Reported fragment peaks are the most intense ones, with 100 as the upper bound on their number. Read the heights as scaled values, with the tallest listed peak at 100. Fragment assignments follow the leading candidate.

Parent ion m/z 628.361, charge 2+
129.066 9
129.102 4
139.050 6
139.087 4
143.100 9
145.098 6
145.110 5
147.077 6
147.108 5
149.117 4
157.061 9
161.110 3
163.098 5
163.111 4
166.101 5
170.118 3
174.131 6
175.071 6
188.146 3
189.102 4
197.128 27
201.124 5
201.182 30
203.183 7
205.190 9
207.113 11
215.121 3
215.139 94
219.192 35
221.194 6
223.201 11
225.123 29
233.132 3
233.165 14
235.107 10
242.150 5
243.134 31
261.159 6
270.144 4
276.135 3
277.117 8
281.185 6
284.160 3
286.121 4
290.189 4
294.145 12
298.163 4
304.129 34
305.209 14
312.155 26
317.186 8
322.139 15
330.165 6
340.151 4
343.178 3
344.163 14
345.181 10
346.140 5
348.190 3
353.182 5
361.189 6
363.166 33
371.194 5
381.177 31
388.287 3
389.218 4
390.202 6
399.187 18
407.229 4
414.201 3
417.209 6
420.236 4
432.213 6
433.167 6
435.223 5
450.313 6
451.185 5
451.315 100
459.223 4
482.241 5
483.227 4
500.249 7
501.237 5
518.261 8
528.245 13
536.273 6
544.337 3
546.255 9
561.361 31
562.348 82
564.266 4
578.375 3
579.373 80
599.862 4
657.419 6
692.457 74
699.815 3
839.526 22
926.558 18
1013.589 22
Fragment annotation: y1 +K(itraq8) = 451.315, y2 +Q = 579.373, y3 +I = 692.457, y4 +F = 839.526, y5 +S = 926.558, y6 +S = 1013.589, b2 +EL = 243.134, b3 +S = 330.165, b5 +SF = 564.266, y2-H2O = 561.361, y2-NH3 = 562.348, b2-H2O = 225.123, b3-H2O = 312.155, b4-H2O = 399.187, b5-H2O = 546.255, a2 = 215.139, a5 = 536.273, int(SS-CO) = 147.077, int(SS-H2O) = 157.061, int(SS) = 175.071, int(LS) = 201.124, int(SF-CO) = 207.113, int(FI-CO) = 233.165, int(SF) = 235.107, int(IQ) = 242.150, int(FI) = 261.159, int(SSF-H2O) = 304.129, int(SSF) = 322.139, int(SFI) = 348.190, int(FIQ) = 389.218, int(LSSF) = 435.223, whole tag = 305.209
Proposed sequence: ELSSFIQK(itraq8)
Estimated confidence: 99%
Calculated mass: 1254.7127 Da
Bond coverage: 6 of 7
Observed mass: 1254.707 Da

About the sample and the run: The biological source of the sample is Bos taurus. Sample conditions: material: serum; extract: abundant protein depletion (ProteoMiner), tryptic peptides. Enzyme: trypsin. Mass spectrometer: LTQ Orbitrap. Fragmentation method: HCD.